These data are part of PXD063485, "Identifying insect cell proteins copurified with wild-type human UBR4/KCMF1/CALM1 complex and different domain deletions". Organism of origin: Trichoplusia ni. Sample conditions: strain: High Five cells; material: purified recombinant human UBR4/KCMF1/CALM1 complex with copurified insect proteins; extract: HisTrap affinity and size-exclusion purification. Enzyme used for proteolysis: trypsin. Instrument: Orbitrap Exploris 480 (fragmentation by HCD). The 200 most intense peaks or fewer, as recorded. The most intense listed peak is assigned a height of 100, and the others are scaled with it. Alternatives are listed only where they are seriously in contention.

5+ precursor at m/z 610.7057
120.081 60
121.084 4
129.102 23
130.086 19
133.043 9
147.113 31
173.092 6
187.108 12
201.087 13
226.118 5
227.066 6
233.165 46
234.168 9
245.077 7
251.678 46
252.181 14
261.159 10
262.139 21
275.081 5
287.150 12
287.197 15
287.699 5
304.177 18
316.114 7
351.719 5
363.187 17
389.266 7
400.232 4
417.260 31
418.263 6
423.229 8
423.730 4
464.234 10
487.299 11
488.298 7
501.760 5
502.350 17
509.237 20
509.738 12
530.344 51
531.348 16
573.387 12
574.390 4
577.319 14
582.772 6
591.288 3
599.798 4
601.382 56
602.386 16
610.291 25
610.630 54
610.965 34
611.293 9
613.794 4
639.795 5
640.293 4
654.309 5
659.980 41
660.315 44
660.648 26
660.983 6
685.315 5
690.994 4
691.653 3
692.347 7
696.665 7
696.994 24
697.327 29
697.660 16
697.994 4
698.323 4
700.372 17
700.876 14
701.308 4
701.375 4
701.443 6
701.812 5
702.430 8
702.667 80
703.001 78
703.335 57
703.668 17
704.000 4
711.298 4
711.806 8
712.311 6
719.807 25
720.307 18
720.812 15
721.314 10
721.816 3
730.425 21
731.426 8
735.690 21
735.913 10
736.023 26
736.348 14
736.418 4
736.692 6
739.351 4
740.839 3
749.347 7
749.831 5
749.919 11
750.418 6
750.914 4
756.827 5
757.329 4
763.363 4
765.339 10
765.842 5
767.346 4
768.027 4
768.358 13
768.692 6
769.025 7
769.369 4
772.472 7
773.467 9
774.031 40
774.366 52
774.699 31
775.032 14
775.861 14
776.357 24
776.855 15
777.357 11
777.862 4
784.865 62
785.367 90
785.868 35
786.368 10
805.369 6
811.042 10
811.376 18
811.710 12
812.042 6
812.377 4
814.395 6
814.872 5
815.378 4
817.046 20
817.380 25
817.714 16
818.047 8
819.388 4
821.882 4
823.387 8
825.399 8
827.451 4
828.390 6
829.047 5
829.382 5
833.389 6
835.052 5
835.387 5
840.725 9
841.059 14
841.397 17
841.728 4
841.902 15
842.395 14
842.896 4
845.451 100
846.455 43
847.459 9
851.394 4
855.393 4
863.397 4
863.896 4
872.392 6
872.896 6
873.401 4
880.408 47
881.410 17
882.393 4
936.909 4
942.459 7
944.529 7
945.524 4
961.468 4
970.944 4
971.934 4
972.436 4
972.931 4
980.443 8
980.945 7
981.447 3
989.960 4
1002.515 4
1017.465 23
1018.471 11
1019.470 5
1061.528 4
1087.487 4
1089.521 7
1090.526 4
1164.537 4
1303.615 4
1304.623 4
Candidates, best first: {"FRLIAEDVQGRNVLC[Carbamidomethyl]NFHGMDLTTDK": "confident"}
Monoisotopic mass: 3048.4910 Da
Precursor mass error: +0.4 ppm
Matched intensity: 61%
Bond coverage: 22 of 25
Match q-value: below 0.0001
Neutral mass: 3048.492 Da
Residues whose order the peaks leave open: F1-R2, G10-N12
Identified fragments:
845.45 → b_7
702.67 → y_18³⁺
703.00 → y_18³⁺+i
120.08 → imm F
703.34 → y_18³⁺+2i
601.38 → b_5
774.37 → y_20³⁺+i
530.34 → b_4
880.41 → y_8
660.32 → y_17³⁺+i
846.46 → b_7+i
659.98 → y_17³⁺
774.03 → y_20³⁺
147.11 → y_1
417.26 → b_3
774.70 → y_20³⁺+2i
736.02 → y_19³⁺+i
660.65 → y_17³⁺+2i
719.81 → y_12²⁺
817.38 → y_21³⁺+i
776.36 → y_13²⁺
129.10 → y_1-H2O
1017.47 → y_9
262.14 → y_2
735.69 → y_19³⁺
730.43 → b_6
509.24 → y_9²⁺
817.05 → y_21³⁺
130.09 → y_1-NH3
304.18 → b_2
720.31 → y_12²⁺+i
700.37 → b_12²⁺
841.40 → y_22³⁺+2i
703.67 → y_18³⁺+3i
363.19 → y_3
881.41 → y_8+i
502.35 → a_4
531.35 → b_4+i
817.71 → y_21³⁺+2i
602.39 → b_5+i
720.81 → y_12²⁺+2i
776.86 → y_13²⁺+i
775.03 → y_20³⁺+3i
700.88 → b_12²⁺+i
577.32 → y_5
841.06 → y_22³⁺+i
201.09 → internal-AE
509.74 → y_9²⁺+i
287.15 → b_2-NH3
573.39 → a_5
1018.47 → y_9+i
777.36 → y_13²⁺+2i
464.23 → y_4
721.31 → y_12²⁺+3i
840.73 → y_22³⁺
133.04 → imm C(cam)
847.46 → b_7+2i
731.43 → b_6+i
823.39 → y_7
818.05 → y_21³⁺+3i
423.23 → b_7²⁺
702.43 → a_6
389.27 → a_3
316.11 → internal-AED
692.35 → y_6
245.08 → internal-ED
418.26 → b_3+i
582.77 → y_10²⁺
660.98 → y_17³⁺+3i
173.09 → y_3-H2O²⁺
227.07 → internal-ED-H2O
805.37 → y_7-H2O
639.80 → y_11²⁺
275.08 → internal-C[Carbamidomethyl]N
1019.47 → y_9+2i
121.08 → imm F+i
767.35 → y_13-H2O²⁺
711.30 → y_12-NH3²⁺
841.73 → y_22³⁺+3i
777.86 → y_13²⁺+3i
1164.54 → y_10
400.23 → b_3-NH3
423.73 → b_7²⁺+i
701.38 → b_12²⁺+2i
574.39 → a_5+i
640.29 → y_11²⁺+i